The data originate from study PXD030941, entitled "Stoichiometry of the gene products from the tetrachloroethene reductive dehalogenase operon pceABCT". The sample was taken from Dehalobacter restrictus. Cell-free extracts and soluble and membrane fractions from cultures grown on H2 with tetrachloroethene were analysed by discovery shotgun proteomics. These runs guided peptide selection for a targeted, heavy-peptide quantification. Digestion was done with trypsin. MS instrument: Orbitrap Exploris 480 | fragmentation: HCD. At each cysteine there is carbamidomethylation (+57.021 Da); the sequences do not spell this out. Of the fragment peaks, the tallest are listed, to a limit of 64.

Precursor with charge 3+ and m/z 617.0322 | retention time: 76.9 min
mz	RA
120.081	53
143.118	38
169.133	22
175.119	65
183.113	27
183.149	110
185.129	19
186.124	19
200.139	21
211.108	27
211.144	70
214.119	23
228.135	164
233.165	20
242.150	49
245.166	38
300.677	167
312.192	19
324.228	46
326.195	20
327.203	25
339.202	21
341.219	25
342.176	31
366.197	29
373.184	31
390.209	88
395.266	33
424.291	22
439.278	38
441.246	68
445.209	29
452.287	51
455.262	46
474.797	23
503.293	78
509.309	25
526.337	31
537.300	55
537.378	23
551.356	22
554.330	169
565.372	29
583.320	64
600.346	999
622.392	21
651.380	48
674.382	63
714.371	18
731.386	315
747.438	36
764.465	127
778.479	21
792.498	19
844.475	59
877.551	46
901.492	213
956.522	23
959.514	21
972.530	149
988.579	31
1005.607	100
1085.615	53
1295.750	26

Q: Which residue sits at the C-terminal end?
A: Arginine (R)

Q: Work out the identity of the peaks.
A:
ion	m/z
y1	175.119
y3	390.209
y4	503.293
y5	600.346
y5^2+	300.677
y6	731.386
y6^2+	366.197
y7	844.475
y8	901.492
y9	972.530
y10	1085.615
y12	1295.750
b2	228.135
b3	341.219
b4	455.262
b5	554.330
b6	651.380
b7	764.465
b8	877.551
b10	1005.607
y3-17	373.184
y5-17	583.320
b2-17	211.108
b5-17	537.300
b7-17	747.438
b10-17	988.579
a2	200.139
a5	526.337
internal-PI-28	183.149
internal-LA	185.129
internal-NV-28	186.124
internal-PI	211.144
internal-NV	214.119
internal-LAG	242.150
internal-PIT	312.192
internal-PIL	324.228
internal-INV	327.203
internal-NIN	342.176
internal-PILA	395.266
internal-NINV	441.246
internal-PILAG	452.287
internal-PILAGI	565.372

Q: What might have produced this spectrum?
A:
1. LNINVPILAGIMPITNR (almost certain)

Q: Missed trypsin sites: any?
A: Zero missed sites.

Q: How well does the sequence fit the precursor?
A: A theoretical m/z of 617.0291 puts the error at +5.0 ppm.

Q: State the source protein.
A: Methylenetetrahydrofolate reductase (metF, A0A857DI05), residues 194 to 210.